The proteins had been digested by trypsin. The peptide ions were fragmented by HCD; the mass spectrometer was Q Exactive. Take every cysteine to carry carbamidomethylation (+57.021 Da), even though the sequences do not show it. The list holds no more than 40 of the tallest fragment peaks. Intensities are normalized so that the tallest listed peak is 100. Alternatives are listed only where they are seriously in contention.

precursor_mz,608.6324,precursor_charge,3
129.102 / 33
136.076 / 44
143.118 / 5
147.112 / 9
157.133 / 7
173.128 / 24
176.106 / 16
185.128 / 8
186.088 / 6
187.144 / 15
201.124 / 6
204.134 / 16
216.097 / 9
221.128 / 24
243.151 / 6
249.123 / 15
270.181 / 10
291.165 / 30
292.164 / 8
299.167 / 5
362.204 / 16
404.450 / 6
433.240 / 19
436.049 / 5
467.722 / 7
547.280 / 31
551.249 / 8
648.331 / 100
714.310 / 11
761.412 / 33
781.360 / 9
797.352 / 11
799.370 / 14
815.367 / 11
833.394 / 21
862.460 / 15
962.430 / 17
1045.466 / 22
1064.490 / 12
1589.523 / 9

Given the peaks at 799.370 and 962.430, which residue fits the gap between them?
A difference of 163.060 is observed; it matches tyrosine (Y), residue mass 163.063.

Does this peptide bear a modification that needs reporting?
No, nothing to report.

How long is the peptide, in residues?
A total of 17 residues.

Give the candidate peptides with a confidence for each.
FTYKDGSYTITNAASGK
How sure: 99%
Alternatives: n/a

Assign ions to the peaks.
129.102 [y(1)-18] | 136.076 [imm Y] | 147.112 [y(1)] | 186.088 [NA internal] | 204.134 [y(2)] | 216.097 [TN internal] | 221.128 [a(2)] | 249.123 [b(2)] | 291.165 [y(3)] | 292.164 [YK internal] | 362.204 [y(4)] | 433.240 [y(5)] | 547.280 [y(6)] | 648.331 [y(7)] | 761.412 [y(8)] | 781.360 [b(7)-18] | 799.370 [b(7)] | 862.460 [y(9)] | 962.430 [b(8)] | 1045.466 [b(9)-18]

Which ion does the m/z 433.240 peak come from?
mz=433.240; ion=y(5); description=the last 5 residues (AASGK), charge 1+

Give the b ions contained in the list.
b2, b7 and b8.

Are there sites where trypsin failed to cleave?
Cleavage did not occur after K4; the total is 1.

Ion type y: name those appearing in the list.
y1, y2, y3, y4, y5, y6, y7, y8 and y9.